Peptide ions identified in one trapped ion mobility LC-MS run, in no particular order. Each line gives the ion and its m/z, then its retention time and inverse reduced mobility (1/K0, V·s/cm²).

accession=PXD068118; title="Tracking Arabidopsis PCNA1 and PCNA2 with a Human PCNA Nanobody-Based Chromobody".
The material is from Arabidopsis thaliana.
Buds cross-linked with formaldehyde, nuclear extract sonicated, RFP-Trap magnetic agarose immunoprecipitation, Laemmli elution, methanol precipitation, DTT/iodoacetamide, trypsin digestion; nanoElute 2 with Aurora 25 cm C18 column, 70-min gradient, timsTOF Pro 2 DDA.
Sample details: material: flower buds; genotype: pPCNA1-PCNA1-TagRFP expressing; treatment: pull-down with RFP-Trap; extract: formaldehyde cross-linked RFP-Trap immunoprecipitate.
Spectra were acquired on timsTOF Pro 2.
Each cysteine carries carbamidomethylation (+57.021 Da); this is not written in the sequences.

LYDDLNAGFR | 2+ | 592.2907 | 38.2 min | 0.892
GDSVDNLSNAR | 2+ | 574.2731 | 14.6 min | 0.879
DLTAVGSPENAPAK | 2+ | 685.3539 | 21.1 min | 0.967
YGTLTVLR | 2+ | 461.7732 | 35.1 min | 0.824
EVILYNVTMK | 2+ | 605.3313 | 47.6 min | 0.911
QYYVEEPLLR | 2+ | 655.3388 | 45.9 min | 0.960
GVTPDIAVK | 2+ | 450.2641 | 25.7 min | 0.794
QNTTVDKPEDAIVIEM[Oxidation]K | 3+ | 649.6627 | 28.4 min | 0.922
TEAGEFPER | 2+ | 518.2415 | 15.9 min | 0.826
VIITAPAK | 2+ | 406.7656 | 20.6 min | 0.760
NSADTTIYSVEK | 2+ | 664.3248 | 22.0 min | 0.916
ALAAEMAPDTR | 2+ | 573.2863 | 21.5 min | 0.869
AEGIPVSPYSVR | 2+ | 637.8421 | 37.0 min | 0.925
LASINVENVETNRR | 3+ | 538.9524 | 26.6 min | 0.831
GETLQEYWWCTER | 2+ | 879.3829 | 55.3 min | 1.064
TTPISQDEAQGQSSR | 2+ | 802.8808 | 12.8 min | 1.011
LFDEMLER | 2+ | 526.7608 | 46.1 min | 0.854
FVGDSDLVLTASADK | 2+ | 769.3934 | 46.3 min | 1.027
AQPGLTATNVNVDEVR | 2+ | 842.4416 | 34.1 min | 1.080